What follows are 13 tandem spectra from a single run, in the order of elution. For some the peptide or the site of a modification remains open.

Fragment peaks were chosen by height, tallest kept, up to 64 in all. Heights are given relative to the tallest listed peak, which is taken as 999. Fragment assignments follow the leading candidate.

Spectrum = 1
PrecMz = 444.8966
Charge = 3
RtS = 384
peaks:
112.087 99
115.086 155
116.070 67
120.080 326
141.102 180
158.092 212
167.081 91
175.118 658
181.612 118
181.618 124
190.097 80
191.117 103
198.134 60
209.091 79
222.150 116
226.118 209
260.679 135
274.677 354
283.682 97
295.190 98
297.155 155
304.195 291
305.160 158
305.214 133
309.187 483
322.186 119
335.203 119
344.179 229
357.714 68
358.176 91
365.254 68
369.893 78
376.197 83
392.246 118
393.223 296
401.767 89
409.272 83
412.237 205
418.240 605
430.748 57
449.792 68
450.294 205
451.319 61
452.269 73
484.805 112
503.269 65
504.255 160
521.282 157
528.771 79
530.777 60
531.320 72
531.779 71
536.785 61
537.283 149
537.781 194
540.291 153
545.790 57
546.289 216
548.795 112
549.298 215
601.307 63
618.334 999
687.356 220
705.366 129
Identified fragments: 618.33 [y5], 175.12 [y1], 309.19 [b3-H3PO4 2+], 274.68 [b2 2+], 120.08 [Imm-F], 393.22 [y3], 344.18 [y6-H3PO4 2+], 687.36 [a3], 158.09 [y1-NH3], 226.12 [int(PQ)], 412.24 [precursor-H3PO4 3+], 504.26 [y4-NH3], 305.16 [y2-NH3], 521.28 [y4], 297.16 [int(PQA)], 305.21 [cleaved tag], 322.19 [y2], 392.25 [b1], 112.09 [Imm-R-NH3], 358.18 [b3 2+], 376.20 [y3-NH3], 531.32 [b2-NH3], 357.71 [b4-H3PO4 2+], 503.27 [y4-H2O], 601.31 [y5-NH3]
Ranked matches:
- [TMTpro]-SRS[Phospho]PQAFR (near certain)
PTMs: a TMTpro tag on the N-terminus and phosphorylation on S3
Calculated mass: 1331.6672 Da

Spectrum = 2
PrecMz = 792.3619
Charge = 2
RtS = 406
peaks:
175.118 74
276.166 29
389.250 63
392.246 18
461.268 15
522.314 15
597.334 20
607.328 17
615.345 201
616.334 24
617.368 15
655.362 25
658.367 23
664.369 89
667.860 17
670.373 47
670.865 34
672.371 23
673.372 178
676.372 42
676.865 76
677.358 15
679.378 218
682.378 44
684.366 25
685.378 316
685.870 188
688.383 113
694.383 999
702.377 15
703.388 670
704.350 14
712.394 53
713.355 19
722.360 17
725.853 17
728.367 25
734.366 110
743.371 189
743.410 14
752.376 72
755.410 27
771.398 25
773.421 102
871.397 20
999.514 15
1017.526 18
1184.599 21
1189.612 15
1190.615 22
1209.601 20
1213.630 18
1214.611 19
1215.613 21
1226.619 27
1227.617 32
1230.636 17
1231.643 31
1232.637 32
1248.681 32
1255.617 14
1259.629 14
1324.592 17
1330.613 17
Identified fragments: 615.35 [y5], 743.37 [precursor-H3PO4 2+], 175.12 [y1], 389.25 [y3], 276.17 [y2], 684.37 [y6-H3PO4], 771.40 [y7-H3PO4], 597.33 [y5-H2O], 871.40 [b5-H3PO4], 392.25 [b1], 461.27 [b2-H3PO4], 617.37 [b3-H3PO4]
Ranked matches:
- [TMTpro]-SS[Phospho]RSS[Phospho]PELTR (toss-up)
- [TMTpro]-SS[Phospho]RS[Phospho]SPELTR (long shot)
- [TMTpro]-S[Phospho]SRSS[Phospho]PELTR (long shot)
These differ only in where the modification sits.

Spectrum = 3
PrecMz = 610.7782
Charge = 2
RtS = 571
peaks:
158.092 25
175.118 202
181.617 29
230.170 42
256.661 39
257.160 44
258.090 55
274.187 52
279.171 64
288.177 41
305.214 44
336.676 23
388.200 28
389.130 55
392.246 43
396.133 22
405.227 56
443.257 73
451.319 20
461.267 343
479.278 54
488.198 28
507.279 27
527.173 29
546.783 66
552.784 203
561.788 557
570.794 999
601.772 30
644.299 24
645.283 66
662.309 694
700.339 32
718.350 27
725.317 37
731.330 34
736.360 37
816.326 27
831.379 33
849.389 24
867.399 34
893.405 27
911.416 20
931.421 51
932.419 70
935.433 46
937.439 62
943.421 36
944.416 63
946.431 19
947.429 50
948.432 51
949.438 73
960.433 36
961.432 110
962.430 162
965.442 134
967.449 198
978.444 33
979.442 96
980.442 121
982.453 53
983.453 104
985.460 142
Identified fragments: 662.31 [y5], 561.79 [precursor-H3PO4 2+], 461.27 [b2-H3PO4], 175.12 [y1], 645.28 [y5-NH3], 405.23 [y3], 389.13 [int(PC[Carbamidomethyl]M)], 274.19 [y2], 305.21 [cleaved tag], 257.16 [y2-NH3], 392.25 [b1], 731.33 [y6-H3PO4], 601.77 [precursor-H2O 2+], 388.20 [y3-NH3], 488.20 [int(PC[Carbamidomethyl]MV)], 718.35 [b4-H3PO4], 816.33 [b4], 158.09 [y1-NH3], 849.39 [b5-H3PO4]
Ranked matches:
- [TMTpro]-SS[Phospho]PC[Carbamidomethyl]MVR (near certain)
PTMs: a TMTpro tag on the N-terminus, phosphorylation on S2 and carbamidomethylation on C4
Calculated mass: 1219.5415 Da

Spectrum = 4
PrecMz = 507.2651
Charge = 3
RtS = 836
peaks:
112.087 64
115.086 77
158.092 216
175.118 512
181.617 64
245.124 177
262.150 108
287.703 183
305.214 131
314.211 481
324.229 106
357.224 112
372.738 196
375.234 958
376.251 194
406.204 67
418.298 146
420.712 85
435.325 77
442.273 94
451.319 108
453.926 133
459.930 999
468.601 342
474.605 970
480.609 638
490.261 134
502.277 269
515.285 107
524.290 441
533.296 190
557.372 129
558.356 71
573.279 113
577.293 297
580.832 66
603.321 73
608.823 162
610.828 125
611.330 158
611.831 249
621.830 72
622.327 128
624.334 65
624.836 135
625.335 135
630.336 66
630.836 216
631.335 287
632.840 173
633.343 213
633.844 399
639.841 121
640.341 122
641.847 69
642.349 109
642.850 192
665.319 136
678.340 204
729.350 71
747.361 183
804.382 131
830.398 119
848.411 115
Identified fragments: 474.61 [precursor-H3PO4 3+], 375.23 [y3], 175.12 [y1], 524.29 [b7-H3PO4 2+], 577.29 [y5], 158.09 [y1-NH3], 678.34 [y6], 372.74 [b4-H3PO4 2+], 287.70 [b2 2+], 747.36 [y7-H3PO4], 245.12 [y2-NH3], 418.30 [b1], 490.26 [y4], 305.21 [cleaved tag], 557.37 [b2-NH3], 848.41 [y8-H3PO4], 573.28 [b7 2+], 357.22 [y3-H2O], 262.15 [y2], 580.83 [b8-H3PO4 2+], 112.09 [Imm-R-NH3]
Ranked matches:
- [TMTpro]-LRTS[Phospho]TSDLSR (very likely)
- [TMTpro]-LRT[Phospho]STSDLSR (long shot)
These differ only in where the modification sits.
PTMs: a TMTpro tag on the N-terminus and phosphorylation on S4
Calculated mass: 1518.7728 Da

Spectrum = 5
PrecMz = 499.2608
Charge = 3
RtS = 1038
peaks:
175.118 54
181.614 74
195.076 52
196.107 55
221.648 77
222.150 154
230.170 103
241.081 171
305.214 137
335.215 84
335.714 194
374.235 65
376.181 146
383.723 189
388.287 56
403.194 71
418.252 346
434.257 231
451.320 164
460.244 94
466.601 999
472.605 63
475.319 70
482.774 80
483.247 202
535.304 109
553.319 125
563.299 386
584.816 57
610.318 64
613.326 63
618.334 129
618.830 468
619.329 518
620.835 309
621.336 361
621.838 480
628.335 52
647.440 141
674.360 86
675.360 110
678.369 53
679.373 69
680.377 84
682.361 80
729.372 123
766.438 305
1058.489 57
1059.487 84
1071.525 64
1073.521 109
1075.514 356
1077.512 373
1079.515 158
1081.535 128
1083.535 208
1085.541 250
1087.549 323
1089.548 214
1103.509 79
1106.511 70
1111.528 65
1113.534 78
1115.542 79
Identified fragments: 466.60 [precursor-H3PO4 3+], 305.21 [cleaved tag], 553.32 [y5], 682.36 [y6], 475.32 [b2], 175.12 [y1]
Ranked matches:
- [TMTpro]-LGTS[Phospho]AEGAHLR (toss-up)
- [TMTpro]-LGT[Phospho]SAEGAHLR (long shot)
These differ only in where the modification sits.

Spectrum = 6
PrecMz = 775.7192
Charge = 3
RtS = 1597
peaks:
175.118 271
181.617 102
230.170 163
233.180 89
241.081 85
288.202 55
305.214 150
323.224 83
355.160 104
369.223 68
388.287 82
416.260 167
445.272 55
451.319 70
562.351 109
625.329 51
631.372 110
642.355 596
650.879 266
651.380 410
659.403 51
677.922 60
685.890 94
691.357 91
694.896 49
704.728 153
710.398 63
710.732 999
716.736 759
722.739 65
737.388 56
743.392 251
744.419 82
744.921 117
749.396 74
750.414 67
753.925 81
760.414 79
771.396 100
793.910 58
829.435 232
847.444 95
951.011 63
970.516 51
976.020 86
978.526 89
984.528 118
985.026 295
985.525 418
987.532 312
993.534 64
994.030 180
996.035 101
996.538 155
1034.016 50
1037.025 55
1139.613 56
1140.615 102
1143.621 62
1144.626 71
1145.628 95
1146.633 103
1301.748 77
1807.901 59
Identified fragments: 642.36 [y5], 651.38 [y8 2+ isotope], 175.12 [y1], 650.88 [y8 2+], 416.26 [y3], 305.21 [cleaved tag], 631.37 [b3-H3PO4], 562.35 [b2], 771.40 [y6], 760.41 [b4-H3PO4], 288.20 [y2], 625.33 [y5-NH3]
Ranked matches:
- [Acetyl]-SK[TMTpro]S[Phospho]ES[Phospho]PK[TMTpro]EPEQLR (very likely)
- [Acetyl]-S[Phospho]K[TMTpro]SES[Phospho]PK[TMTpro]EPEQLR (long shot)
These differ only in where the modification sits.
PTMs: acetylation on the N-terminus, a TMTpro tag on K2, phosphorylation on S3, phosphorylation on S5 and a TMTpro tag on K7
Calculated mass: 2324.1312 Da

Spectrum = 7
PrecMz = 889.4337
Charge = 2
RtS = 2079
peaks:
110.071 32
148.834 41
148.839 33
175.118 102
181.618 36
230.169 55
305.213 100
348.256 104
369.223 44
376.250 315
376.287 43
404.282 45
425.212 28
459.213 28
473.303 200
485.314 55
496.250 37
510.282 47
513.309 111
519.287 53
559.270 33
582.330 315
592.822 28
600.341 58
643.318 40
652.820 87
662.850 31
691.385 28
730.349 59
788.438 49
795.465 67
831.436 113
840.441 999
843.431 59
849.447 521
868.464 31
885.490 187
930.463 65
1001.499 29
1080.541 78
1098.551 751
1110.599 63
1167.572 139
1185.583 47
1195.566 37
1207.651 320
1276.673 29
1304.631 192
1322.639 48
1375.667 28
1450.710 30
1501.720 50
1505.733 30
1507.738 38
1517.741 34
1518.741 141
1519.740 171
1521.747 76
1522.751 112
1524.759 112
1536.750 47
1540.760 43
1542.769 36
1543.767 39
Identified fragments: 840.44 [precursor-H3PO4 2+], 1098.55 [y10], 582.33 [b3-H3PO4], 376.25 [b1], 1304.63 [y12-H3PO4], 1167.57 [y11-H3PO4], 513.31 [b2], 348.26 [a1], 175.12 [y1], 305.21 [cleaved tag], 652.82 [y12-H3PO4 2+], 1080.54 [y10-H2O], 930.46 [y8], 730.35 [y6], 843.43 [y7], 485.31 [a2], 519.29 [b8-H3PO4 2+], 643.32 [y5], 496.25 [y4], 559.27 [b8-H2O 2+], 110.07 [Imm-H], 1001.50 [y9], 459.21 [b6-H2O 2+], 592.82 [b9-H3PO4 2+], 425.21 [y3]
Ranked matches:
- [TMTpro]-AHS[Phospho]PASLSFASYR (near certain)
PTMs: a TMTpro tag on the N-terminus and phosphorylation on S3
Calculated mass: 1776.8521 Da

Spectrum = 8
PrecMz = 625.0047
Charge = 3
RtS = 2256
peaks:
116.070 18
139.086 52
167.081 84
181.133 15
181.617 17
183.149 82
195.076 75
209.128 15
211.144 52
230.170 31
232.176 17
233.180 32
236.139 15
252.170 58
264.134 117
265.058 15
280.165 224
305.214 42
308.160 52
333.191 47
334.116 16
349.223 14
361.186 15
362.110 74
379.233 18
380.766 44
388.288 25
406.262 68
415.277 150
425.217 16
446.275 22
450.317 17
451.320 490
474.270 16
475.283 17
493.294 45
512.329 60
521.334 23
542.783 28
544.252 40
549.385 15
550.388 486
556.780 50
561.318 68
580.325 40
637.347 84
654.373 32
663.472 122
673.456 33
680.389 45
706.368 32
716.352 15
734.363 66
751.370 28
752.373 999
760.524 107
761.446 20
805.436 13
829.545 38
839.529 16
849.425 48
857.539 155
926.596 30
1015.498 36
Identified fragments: 752.37 [b5], 451.32 [y1], 550.39 [y2], 415.28 [y5-H3PO4 2+], 663.47 [y3], 760.52 [y4], 637.35 [b4], 183.15 [int(PL-CO)], 362.11 [int(PPS[Phospho])], 561.32 [y7 2+], 406.26 [b1], 512.33 [y7-H3PO4 2+], 211.14 [int(PL)], 849.43 [b6], 493.29 [b2], 380.77 [y4 2+], 305.21 [cleaved tag], 580.33 [b3], 829.55 [y5-H3PO4], 1015.50 [b8-H3PO4], 926.60 [y6-H3PO4], 475.28 [b2-H2O], 265.06 [int(PS[Phospho])]
Ranked matches:
- [TMTpro]-TSSGDPPS[Phospho]PLVK[TMTpro] (near certain)
PTMs: a TMTpro tag on the N-terminus, phosphorylation on S8 and a TMTpro tag on K12
Calculated mass: 1871.9891 Da

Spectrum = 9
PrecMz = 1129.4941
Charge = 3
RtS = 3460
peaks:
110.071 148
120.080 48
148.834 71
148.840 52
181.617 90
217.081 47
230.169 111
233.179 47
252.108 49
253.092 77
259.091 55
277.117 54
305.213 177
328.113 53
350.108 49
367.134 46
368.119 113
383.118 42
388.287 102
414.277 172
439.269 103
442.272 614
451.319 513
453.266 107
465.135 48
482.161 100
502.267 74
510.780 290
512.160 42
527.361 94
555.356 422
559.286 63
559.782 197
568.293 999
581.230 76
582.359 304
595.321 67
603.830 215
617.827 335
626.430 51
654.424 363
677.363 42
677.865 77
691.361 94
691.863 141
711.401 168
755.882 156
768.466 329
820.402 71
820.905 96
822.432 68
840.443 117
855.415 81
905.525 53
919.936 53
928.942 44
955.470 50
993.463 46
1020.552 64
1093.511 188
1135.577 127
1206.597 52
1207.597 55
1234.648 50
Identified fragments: 568.29 [b7 2+], 442.27 [b1], 451.32 [y1], 555.36 [b2], 654.42 [b3], 617.83 [b8 2+], 768.47 [b4], 582.36 [y2], 510.78 [b6 2+], 559.78 [b7-NH3 2+], 305.21 [cleaved tag], 414.28 [a1], 711.40 [y3], 755.88 [b10 2+], 110.07 [Imm-H], 691.86 [b9 2+ isotope], 1135.58 [b7], 840.44 [y4], 368.12 [int(HDD)], 453.27 [b5 2+], 482.16 [int(NHDD)], 820.91 [b11 2+ isotope], 527.36 [a2], 691.36 [b9 2+], 253.09 [int(HD)], 502.27 [b6-NH3 2+], 820.40 [b11 2+], 822.43 [y4-H2O], 1020.55 [b6], 559.29 [b7-H2O 2+], 259.09 [int(EE)], 277.12 [int(FE)], 905.53 [b5], 626.43 [a3], 1234.65 [b8], 955.47 [y5], 252.11 [int(NH)], 120.08 [Imm-F], 217.08 [int(ES)], 367.13 [int(NHD)]
Ranked matches:
- [TMTpro]-HIVNHDDVFEESEELS[Phospho]S[Phospho]DEEMK[TMTpro] (toss-up)
- [TMTpro]-HIVNHDDVFEES[Phospho]EELSS[Phospho]DEEMK[TMTpro] (long shot)
- [TMTpro]-HIVNHDDVFEES[Phospho]EELS[Phospho]SDEEMK[TMTpro] (long shot)
These differ only in where the modification sits.

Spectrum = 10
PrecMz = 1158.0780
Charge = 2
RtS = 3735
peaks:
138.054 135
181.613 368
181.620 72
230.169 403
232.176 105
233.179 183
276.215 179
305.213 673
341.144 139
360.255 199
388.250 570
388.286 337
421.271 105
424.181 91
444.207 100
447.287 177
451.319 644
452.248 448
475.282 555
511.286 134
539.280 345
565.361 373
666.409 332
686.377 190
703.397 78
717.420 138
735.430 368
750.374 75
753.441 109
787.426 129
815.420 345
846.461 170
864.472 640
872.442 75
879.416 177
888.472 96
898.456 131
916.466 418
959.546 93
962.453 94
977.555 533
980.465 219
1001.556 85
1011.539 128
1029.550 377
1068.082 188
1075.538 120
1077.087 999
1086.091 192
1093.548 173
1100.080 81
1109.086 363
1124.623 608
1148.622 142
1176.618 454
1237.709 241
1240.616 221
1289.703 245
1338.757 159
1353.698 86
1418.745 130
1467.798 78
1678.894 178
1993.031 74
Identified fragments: 305.21 [cleaved tag], 451.32 [y1], 864.47 [y5-H3PO4], 1124.62 [y7-H3PO4], 475.28 [b2-CH4SO], 977.56 [y6-H3PO4], 1176.62 [b8-CH4SO], 452.25 [b1], 916.47 [b6-CH4SO], 1029.55 [b7-CH4SO], 565.36 [y2], 735.43 [y4-H3PO4], 1109.09 [precursor-H3PO4 2+], 539.28 [b2], 815.42 [b5-CH4SO], 666.41 [y3], 1289.70 [b9-CH4SO], 1237.71 [y8-H3PO4], 1240.62 [b8], 980.47 [b6], 686.38 [b4-CH4SO], 1678.89 [y12-H3PO4], 879.42 [b5], 1093.55 [b7], 1338.76 [y9-H3PO4], 341.14 [int(PNE)], 511.29 [a2], 1418.75 [b10-CH4SO], 1075.54 [y6], 962.45 [y5], 1353.70 [b9], 1467.80 [y10-H3PO4], 750.37 [b4]
Ranked matches:
- [TMTpro]-M[Oxidation]SPNETLFLES[Phospho]TNK[TMTpro] (very likely)
PTMs: a TMTpro tag on the N-terminus, oxidation on M1, phosphorylation on S11 and a TMTpro tag on K14
Calculated mass: 2314.1413 Da

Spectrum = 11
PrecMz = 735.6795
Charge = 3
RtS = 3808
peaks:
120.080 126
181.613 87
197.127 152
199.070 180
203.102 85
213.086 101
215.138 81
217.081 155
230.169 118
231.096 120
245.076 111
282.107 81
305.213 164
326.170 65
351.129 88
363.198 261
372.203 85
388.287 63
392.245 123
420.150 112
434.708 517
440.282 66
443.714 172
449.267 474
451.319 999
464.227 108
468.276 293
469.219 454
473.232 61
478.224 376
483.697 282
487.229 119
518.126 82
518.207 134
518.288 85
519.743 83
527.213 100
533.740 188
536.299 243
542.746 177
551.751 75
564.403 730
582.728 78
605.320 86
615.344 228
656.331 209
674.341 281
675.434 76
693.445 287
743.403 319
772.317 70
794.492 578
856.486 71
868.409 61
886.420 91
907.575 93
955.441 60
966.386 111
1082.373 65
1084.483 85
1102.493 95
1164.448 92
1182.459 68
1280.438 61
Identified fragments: 451.32 [y1], 564.40 [y2], 794.49 [y4], 449.27 [b2], 693.45 [y3], 536.30 [b3], 305.21 [cleaved tag], 392.25 [b1], 907.58 [y5], 605.32 [b4-H3PO4], 518.29 [b3-H2O], 675.43 [y3-H2O], 772.32 [b5-H3PO4], 1082.37 [b7], 1280.44 [b9-H2O]
Ranked matches:
- [TMTpro]-SGSS[Phospho]S[Phospho]PDSEITELK[TMTpro] (very likely)
PTMs: a TMTpro tag on the N-terminus, phosphorylation on S4, phosphorylation on S5 and a TMTpro tag on K14
Calculated mass: 2204.0148 Da

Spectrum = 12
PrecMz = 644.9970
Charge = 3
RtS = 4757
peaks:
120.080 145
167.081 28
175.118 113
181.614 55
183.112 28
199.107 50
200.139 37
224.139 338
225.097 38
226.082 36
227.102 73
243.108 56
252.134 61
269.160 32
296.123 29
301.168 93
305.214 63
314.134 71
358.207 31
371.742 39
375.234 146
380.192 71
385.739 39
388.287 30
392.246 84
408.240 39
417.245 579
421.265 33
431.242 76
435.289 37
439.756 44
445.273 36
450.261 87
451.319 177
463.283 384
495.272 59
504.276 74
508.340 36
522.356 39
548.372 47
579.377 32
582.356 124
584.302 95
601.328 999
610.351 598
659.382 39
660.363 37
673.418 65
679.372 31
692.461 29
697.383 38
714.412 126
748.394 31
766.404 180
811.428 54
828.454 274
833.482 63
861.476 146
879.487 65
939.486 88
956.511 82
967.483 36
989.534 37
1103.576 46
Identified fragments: 601.33 [y5], 610.35 [b3], 463.28 [b2], 828.45 [y7], 766.40 [b5-H3PO4], 375.23 [y3], 120.08 [Imm-F], 714.41 [y6], 582.36 [a3], 175.12 [y1], 584.30 [y5-NH3], 301.17 [y5 2+], 939.49 [y8-NH3], 392.25 [b1], 956.51 [y8], 504.28 [y4], 227.10 [int(PE)], 314.13 [int(PES)], 879.49 [b6-H3PO4], 305.21 [cleaved tag], 243.11 [int(QN)], 811.43 [y7-NH3], 199.11 [int(PE-CO)], 697.38 [b4], 435.29 [a2], 445.27 [b2-H2O], 679.37 [b4-H2O], 358.21 [y3-NH3], 296.12 [int(PES-H2O)]
Ranked matches:
- [TMTpro]-SAFSS[Phospho]LQNIPESLR (very likely)
- [TMTpro]-SAFS[Phospho]SLQNIPESLR (long shot)
These differ only in where the modification sits.
PTMs: a TMTpro tag on the N-terminus and phosphorylation on S5
Calculated mass: 1931.9678 Da

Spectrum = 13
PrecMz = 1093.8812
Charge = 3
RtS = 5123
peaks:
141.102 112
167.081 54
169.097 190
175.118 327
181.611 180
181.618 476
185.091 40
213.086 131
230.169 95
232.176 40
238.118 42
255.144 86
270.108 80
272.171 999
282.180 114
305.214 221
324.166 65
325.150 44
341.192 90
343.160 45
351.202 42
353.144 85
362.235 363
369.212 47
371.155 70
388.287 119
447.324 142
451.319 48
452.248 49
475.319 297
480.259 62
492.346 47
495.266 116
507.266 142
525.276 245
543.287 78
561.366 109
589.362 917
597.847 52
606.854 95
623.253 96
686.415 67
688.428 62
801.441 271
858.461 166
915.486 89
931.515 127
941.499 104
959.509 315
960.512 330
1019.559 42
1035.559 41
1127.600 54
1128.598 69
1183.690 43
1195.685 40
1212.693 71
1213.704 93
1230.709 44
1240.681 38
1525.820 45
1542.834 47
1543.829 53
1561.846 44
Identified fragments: 272.17 [y2], 589.36 [b3], 362.24 [b1], 960.51 [b7 isotope], 175.12 [y1], 959.51 [b7], 475.32 [b2], 801.44 [b5], 525.28 [y5-H3PO4], 305.21 [cleaved tag], 169.10 [int(PA)], 858.46 [b6], 447.32 [a2], 213.09 [int(PD)], 931.52 [a7], 282.18 [int(PAL)], 141.10 [int(PA-CO)], 561.37 [a3], 941.50 [b7-H2O], 623.25 [y5], 606.85 [y9-H3PO4 2+], 1213.70 [y9-H3PO4 isotope], 341.19 [y3-H3PO4], 255.14 [y2-NH3], 270.11 [int(PDG)], 1212.69 [y9-H3PO4], 371.16 [int(PDGT)], 1128.60 [b9 isotope], 686.42 [b4], 688.43 [int(PASK[TMTpro])], 1127.60 [b9], 167.08 [int(PS-H2O)], 369.21 [int(PALS)], 185.09 [int(PS)], 1240.68 [b10]
Ranked matches:
- [TMTpro]-GLNPDGTPALSTLGGFS[Phospho]PASK[TMTpro]PSS[Phospho]PR (likely)
- [TMTpro]-GLNPDGTPALS[Phospho]TLGGFSPASK[TMTpro]PSS[Phospho]PR (long shot)
- [TMTpro]-GLNPDGTPALST[Phospho]LGGFSPASK[TMTpro]PSS[Phospho]PR (long shot)
These differ only in where the modification sits.

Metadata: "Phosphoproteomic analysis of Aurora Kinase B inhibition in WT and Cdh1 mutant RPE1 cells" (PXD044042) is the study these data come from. The sample was obtained from Homo sapiens. Sample details: strain: RPE1; material: cells; tmt mix: wild type and Cdh1 mutant, barasertib and untreated. Digestion was done with trypsin. Fragmentation was carried out by HCD, with Orbitrap Eclipse as the instrument.